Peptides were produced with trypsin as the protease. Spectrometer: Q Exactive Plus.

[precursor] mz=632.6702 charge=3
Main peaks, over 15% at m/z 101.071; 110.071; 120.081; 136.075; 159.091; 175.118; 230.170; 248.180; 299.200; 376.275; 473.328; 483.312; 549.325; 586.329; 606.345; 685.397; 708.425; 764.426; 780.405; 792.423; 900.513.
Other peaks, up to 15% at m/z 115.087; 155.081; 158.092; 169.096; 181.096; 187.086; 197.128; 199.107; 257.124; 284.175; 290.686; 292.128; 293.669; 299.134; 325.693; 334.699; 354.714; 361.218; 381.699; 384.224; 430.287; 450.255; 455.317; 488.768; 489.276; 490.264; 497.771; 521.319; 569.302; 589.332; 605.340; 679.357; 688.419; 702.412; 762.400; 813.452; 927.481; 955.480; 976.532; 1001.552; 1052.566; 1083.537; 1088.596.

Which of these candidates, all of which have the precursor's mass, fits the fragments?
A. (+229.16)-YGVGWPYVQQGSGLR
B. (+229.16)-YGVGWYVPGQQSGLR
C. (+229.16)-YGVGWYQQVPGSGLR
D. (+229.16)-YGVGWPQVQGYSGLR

Option: C; peptide: (+229.16)-YGVGWYQQVPGSGLR. Totals of matched b and y ions: 6 for A, 6 for B, 12 for C and 6 for D.

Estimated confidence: 0.99
Annotated peaks: 136.075 [immonium Y] | 586.329 [y6+] | 230.170 [intact tag] | 792.423 [b5+] | 606.345 [b4+] | 159.091 [immonium W] | 175.118 [y1+] | 764.426 [a5+] | 101.071 [immonium Q] | 549.325 [b3+] | 685.397 [y7+] | 489.276 [y5+] | 813.452 [y8+] | 955.480 [b6+] | 450.255 [b2+] | 293.669 [y6++] | 569.302 [y6-NH3+] | 299.134 [internal PGSG] | 158.092 [y1-NH3+] | 1083.537 [b7+]